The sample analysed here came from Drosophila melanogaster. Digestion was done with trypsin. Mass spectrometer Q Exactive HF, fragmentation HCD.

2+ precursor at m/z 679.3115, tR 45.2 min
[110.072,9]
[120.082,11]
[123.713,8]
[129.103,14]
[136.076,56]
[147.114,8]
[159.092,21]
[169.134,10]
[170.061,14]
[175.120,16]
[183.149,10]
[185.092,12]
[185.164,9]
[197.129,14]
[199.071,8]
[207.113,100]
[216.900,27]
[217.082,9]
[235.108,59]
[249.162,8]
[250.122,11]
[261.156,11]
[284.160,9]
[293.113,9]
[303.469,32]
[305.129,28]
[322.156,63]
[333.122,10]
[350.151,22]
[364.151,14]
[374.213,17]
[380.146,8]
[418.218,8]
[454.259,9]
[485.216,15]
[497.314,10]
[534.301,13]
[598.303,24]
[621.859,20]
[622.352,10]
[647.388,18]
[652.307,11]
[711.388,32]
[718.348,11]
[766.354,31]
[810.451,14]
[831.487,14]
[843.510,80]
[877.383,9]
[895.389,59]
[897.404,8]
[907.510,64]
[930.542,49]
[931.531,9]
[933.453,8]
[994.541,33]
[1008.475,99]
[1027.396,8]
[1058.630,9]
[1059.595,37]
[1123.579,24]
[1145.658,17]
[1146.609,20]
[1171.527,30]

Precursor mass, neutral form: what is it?
1356.608 Da; that is (m/z − 1.00728) times 2.

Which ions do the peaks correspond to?
1008.48  y8
322.16  a2
895.39  y7
136.08  Imm-Y
766.35  y6
1171.53  y9
350.15  b2
159.09  Imm-W
374.21  y3
175.12  y1
652.31  y5
877.38  y7-H2O

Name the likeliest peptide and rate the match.
WYIENYDQAR (confidence 99%)
Apparently also in the isolation window: AYESPVIIYM(ox)R, charge 2, m/z 679.34; its peaks: b2 235.11, b3 364.15, y3 485.22, y4 598.30, y5 711.39, y6 810.45, y7 907.51, y8 994.54, y9 1123.58